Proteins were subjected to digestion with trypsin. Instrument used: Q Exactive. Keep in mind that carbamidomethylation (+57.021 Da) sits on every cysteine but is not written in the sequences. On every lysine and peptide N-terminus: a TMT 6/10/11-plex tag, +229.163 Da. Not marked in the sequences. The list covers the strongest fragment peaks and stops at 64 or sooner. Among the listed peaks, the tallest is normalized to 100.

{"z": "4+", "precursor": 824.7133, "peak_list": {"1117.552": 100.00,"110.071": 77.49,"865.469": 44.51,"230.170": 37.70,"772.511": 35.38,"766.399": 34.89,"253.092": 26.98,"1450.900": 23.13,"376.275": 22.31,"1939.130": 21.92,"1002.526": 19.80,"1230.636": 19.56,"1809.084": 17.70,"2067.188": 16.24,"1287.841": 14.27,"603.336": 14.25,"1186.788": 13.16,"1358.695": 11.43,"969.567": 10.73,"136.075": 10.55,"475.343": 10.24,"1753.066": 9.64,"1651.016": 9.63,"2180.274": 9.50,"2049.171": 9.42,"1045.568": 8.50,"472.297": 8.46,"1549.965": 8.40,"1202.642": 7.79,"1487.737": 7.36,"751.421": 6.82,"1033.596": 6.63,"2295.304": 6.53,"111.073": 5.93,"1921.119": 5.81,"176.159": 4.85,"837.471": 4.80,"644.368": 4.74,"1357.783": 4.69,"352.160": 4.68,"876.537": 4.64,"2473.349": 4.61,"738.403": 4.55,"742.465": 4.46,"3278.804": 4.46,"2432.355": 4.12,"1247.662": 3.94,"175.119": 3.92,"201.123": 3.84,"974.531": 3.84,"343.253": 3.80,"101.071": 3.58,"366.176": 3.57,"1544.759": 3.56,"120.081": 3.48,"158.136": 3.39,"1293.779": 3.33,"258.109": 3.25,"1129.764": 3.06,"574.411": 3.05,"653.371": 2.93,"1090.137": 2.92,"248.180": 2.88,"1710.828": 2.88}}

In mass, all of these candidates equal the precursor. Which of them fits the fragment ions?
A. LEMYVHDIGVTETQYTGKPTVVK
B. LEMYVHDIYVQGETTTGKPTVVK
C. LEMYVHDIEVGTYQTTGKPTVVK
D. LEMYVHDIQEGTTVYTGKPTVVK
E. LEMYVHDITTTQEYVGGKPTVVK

D.

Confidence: 0.99
Peak annotations:
y1 376.275
y2 475.343
y3 574.411
y5 772.511
y6 1129.764
y7 1186.788
y8 1287.841
y9 1450.900
y10 1549.965
y11 1651.016
y12++ 876.537
y13 1809.084
y14++ 969.567
y15++ 1033.596
y16++ 1090.137
b1 343.253
b2 472.297
b3 603.336
b4 766.399
b5 865.469
b6 1002.526
b7 1117.552
b8 1230.636
b9 1358.695
b10 1487.737
b11 1544.759
y15-NH3 2049.171
a4 738.403
a5 837.471
a6 974.531
a8 1202.642
internal-TV 201.123
internal-HD 253.092
internal-QE 258.109
internal-VHD 352.160
internal-HDI 366.176
imm(Q) 101.071
imm(H) 110.071
imm(Y) 136.075
tag ion 230.170
imm(H) isotope 111.073